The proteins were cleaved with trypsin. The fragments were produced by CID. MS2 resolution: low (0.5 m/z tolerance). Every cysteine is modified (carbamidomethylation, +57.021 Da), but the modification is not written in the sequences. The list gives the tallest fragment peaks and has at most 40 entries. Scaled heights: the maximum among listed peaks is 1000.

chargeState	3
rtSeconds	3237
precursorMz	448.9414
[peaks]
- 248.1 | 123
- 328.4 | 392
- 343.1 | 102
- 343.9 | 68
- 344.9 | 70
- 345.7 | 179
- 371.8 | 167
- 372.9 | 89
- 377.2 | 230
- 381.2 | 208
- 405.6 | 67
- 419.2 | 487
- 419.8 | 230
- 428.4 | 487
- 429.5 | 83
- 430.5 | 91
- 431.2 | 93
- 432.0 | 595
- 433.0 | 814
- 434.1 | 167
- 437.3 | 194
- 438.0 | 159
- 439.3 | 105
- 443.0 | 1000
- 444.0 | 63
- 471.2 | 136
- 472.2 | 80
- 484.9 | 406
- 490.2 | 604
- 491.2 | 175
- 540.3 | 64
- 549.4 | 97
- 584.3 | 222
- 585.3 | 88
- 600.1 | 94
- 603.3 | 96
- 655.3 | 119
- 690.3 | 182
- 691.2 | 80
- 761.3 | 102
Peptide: KLSAAIASILETK (99%)
Modifications: none
Calculated monoisotopic mass: 1343.8024 Da
Error: -0.0 ppm
Backbone bonds with an ion: 7 of 12
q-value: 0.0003
Measured neutral mass: 1343.802 Da
Residues the ladder does not order: K1-A5, T12-K13
Fragment assignments: y2 (248.1), b7(2+) (328.4), y6(2+) (345.7), b8(2+) (371.8), y3 (377.2), y7(2+) (381.2), b9-H2O(2+) (419.2), b9(2+) (428.4), y8(2+) (438.0), p-H2O(3+) (443.0), b5 (471.2), b10(2+) (484.9), y4 (490.2), y4+i (491.2), b11-H2O(2+) (540.3), b11(2+) (549.4), b6 (584.3), y5 (603.3), b7 (655.3), y6 (690.3), y6+i (691.2), y7 (761.3)